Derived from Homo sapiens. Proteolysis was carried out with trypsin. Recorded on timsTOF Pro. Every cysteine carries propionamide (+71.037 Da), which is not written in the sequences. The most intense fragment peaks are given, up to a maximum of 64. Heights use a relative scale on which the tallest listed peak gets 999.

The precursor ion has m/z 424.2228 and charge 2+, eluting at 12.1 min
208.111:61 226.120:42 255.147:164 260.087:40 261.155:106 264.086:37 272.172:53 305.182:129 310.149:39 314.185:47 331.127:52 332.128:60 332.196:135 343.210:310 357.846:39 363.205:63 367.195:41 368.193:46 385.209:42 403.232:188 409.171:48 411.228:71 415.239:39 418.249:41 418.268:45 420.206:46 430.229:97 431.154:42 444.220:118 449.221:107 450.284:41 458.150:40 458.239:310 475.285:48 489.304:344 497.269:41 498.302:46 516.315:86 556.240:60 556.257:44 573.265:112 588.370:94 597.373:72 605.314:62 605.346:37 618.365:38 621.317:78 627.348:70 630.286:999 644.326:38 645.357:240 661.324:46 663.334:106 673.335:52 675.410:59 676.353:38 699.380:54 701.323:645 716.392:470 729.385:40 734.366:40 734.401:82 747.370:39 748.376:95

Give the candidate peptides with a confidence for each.
MAELAANK
Conf.: very high

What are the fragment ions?
701.323 → b7
716.392 → y7
645.357 → y6
403.232 → y4
332.196 → y3
261.155 → y2
516.315 → y5
627.348 → y6-H2O
332.128 → b3
699.380 → y7-NH3
673.335 → a7
385.209 → int AELA